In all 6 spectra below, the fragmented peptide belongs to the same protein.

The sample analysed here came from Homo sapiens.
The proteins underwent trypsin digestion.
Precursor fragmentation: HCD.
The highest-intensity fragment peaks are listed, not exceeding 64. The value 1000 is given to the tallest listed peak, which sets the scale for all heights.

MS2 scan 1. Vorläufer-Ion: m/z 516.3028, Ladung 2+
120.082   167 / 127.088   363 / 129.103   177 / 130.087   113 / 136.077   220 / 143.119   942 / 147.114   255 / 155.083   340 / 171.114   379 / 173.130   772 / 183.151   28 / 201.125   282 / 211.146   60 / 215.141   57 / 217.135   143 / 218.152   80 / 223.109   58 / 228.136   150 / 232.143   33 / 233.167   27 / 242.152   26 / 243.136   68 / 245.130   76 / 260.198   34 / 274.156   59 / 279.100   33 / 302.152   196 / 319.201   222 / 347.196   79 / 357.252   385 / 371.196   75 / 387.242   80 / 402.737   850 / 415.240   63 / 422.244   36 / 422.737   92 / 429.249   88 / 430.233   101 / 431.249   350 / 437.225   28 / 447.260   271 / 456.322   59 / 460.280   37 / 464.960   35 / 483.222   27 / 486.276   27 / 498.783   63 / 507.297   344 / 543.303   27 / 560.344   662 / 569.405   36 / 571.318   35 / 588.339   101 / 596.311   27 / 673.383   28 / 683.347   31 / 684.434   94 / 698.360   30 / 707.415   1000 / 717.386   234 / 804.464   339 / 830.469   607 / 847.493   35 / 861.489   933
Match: GLGPFLQTAK - 99%
Assigned peaks: 147.11 y1, 218.15 y2, 319.20 y3, 447.26 y4, 560.34 y5, 707.42 y6, 804.46 y7, 402.74 y7 2+, 861.49 y8, 431.25 y8 2+, 171.11 b2, 228.14 b3, 129.10 y1-H2O, 130.09 y1-NH3, 201.13 y2-NH3, 429.25 y4-H2O, 430.23 y4-NH3, 422.24 y8-H2O 2+, 422.74 y8-NH3 2+, 143.12 a2, 507.30 precursor-H2O 2+, 127.09 int. GP-CO, 155.08 int. GP, 217.14 int. PF-CO, 242.15 int. LQ, 245.13 int. PF, 302.15 int. GPF, 415.24 int. LGPF, 486.28 int. PFLQ, 120.08 imm F

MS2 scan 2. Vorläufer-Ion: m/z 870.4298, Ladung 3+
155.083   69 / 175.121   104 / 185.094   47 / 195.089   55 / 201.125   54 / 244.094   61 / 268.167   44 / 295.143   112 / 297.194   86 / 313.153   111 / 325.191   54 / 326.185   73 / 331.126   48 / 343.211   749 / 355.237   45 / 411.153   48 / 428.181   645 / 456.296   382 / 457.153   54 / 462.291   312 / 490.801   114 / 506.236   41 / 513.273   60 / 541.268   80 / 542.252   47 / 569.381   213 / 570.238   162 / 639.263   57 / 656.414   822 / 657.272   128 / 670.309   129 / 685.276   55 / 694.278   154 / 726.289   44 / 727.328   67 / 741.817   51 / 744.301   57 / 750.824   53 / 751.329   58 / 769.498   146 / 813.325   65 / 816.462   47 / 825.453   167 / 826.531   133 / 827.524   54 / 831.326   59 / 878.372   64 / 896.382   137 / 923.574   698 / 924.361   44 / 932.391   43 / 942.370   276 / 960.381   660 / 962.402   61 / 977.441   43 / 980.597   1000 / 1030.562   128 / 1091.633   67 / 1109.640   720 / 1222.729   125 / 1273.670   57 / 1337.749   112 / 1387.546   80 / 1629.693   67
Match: GHM[Oxidation]DLSSSEPSQDIEGPGLSILPAR - 99%
Assigned peaks: 175.12 y1, 343.21 y3, 456.30 y4, 569.38 y5, 656.41 y6, 769.50 y7, 923.57 y9, 462.29 y9 2+, 980.60 y10, 490.80 y10 2+, 1109.64 y11, 1222.73 y12, 1337.75 y13, 825.45 y16 2+, 195.09 b2, 457.15 b4, 570.24 b5, 657.27 b6, 744.30 b7, 960.38 b9, 1387.55 b13, 694.28 b13 2+, 750.82 b14 2+, 1629.69 b15, 977.44 b19 2+, 326.19 y3-NH3, 1091.63 y11-H2O, 506.24 b5-CH4SO, 639.26 b6-H2O, 726.29 b7-H2O, 813.33 b8-H2O, 896.38 b9-CH4SO, 942.37 b9-H2O, 685.28 b13-H2O 2+, 741.82 b14-H2O 2+, 932.39 a9, 155.08 int. GP, 185.09 int. PS, 201.13 int. LS, 244.09 int. QD, 268.17 int. PGL, 295.14 int. PSQ-H2O, 313.15 int. PSQ, 325.19 int. GPGL, 331.13 int. SQD, 428.18 int. PSQD, 541.27 int. PSQDI, 670.31 int. PSQDIE, 751.33 b14 2+ isotope

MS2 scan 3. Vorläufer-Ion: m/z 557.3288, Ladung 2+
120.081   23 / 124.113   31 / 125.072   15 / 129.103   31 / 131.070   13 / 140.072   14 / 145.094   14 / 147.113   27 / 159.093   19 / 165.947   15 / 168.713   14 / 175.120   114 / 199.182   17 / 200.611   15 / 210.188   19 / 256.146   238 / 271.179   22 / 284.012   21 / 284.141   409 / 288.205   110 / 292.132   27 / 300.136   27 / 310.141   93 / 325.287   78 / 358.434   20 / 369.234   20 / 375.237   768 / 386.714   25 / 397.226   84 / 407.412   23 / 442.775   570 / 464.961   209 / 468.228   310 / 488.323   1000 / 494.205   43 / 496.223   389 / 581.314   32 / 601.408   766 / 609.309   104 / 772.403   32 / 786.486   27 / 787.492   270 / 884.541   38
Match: QTPWLLSLR - 99%
Assigned peaks: 175.12 y1, 288.21 y2, 375.24 y3, 488.32 y4, 601.41 y5, 787.49 y6, 884.54 y7, 442.78 y7 2+, 271.18 y2-NH3, 310.14 b3-NH3, 496.22 b4-NH3, 609.31 b5-NH3, 256.15 int. PW-CO, 284.14 int. PW, 397.23 int. PWL, 159.09 imm W

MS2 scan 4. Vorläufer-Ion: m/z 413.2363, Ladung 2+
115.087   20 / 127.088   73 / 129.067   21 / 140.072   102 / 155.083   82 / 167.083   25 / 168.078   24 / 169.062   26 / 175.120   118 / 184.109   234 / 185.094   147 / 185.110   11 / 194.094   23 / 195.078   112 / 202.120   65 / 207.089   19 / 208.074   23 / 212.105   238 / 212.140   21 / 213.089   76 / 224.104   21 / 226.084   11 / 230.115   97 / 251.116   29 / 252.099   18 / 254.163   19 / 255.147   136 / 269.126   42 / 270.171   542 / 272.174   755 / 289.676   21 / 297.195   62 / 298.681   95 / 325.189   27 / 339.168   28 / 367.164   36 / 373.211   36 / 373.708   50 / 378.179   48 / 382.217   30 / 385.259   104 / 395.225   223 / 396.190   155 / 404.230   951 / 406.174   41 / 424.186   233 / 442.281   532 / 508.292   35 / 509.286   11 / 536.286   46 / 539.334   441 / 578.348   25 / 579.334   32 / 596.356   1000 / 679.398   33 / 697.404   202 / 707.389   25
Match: QTGPGLPR - 99%
Assigned peaks: 175.12 y1, 272.17 y2, 385.26 y3, 442.28 y4, 539.33 y5, 270.17 y5 2+, 596.36 y6, 298.68 y6 2+, 697.40 y7, 230.12 b2, 254.16 y2-H2O, 255.15 y2-NH3, 579.33 y6-NH3, 679.40 y7-H2O, 212.11 b2-H2O, 213.09 b2-NH3, 269.13 b3-H2O, 367.16 b4-NH3, 424.19 b5-NH3, 536.29 b6-H2O, 202.12 a2, 404.23 precursor-H2O 2+, 127.09 int. GP-CO, 155.08 int. GP, 325.19 int. GPGL

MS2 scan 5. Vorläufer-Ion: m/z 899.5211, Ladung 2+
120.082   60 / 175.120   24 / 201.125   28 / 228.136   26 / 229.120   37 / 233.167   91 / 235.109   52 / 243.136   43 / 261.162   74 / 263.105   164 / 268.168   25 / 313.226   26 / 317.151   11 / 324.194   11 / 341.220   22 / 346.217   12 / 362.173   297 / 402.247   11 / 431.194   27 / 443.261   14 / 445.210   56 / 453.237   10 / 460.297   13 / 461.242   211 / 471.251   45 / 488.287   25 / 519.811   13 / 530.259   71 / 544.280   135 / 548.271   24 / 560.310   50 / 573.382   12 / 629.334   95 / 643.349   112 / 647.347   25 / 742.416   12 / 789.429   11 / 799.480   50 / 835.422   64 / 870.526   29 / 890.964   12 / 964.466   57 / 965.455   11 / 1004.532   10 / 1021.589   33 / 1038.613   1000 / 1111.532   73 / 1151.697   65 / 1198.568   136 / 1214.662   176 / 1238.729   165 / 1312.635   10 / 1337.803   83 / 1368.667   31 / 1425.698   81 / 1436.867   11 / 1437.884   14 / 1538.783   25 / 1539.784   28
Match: DFVVVSIPAAGVLQVQR - 99%
Assigned peaks: 175.12 y1, 402.25 y3, 799.48 y7, 870.53 y8, 1038.61 y10, 519.81 y10 2+, 1151.70 y11, 1238.73 y12, 1337.80 y13, 1436.87 y14, 263.11 b2, 362.17 b3, 461.24 b4, 560.31 b5, 647.35 b6, 1021.59 y10-NH3, 629.33 b6-H2O, 742.42 b7-H2O, 235.11 a2, 201.13 int. SI, 228.14 int. QV, 341.22 int. VLQ, 346.22 int. FVV, 120.08 imm F

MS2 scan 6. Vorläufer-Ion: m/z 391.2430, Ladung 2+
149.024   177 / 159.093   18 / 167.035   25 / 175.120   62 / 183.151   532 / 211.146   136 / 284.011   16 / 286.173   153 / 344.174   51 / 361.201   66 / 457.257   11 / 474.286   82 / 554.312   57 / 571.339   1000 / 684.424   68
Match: PLPLWR - 99%
Assigned peaks: 175.12 y1, 361.20 y2, 474.29 y3, 571.34 y4, 286.17 y4 2+, 684.42 y5, 211.15 b2, 344.17 y2-NH3, 457.26 y3-NH3, 554.31 y4-NH3, 183.15 a2, 159.09 imm W

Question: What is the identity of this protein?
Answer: Ciliated left-right organizer ZP-N domains-containing protein (CIROZ, Q8N9H9).

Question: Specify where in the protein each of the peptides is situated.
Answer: PLPLWR (176-181), QTPWLLSLR (185-193), DFVVVSIPAAGVLQVQR (310-326), GLGPFLQTAK (432-441), QTGPGLPR (627-634), GHMDLSSSEPSQDIEGPGLSILPAR (639-663).

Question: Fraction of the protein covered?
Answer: Coverage: 75 of 823 residues, 9%.